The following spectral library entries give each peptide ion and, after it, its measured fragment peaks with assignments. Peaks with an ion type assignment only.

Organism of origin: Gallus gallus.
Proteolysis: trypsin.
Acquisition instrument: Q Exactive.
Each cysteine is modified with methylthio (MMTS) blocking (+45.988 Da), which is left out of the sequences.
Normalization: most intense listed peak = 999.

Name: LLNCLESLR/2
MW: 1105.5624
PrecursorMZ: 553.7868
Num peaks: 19
102.055 31 Imm-E
175.119 327 y1
199.180 703 a2
227.174 196 b2
236.052 42 int NC-CO
264.047 42 int NC
271.177 65 y2-NH3
288.201 172 y2
330.167 24 int LES
341.218 53 b3
358.206 23 y3-NH3
375.232 160 y3
504.281 355 y4
617.363 185 y5
766.358 313 y6
863.375 172 y7-NH3
880.401 999 y7
976.461 59 y8-NH3
993.488 198 y8
Confidence: 99%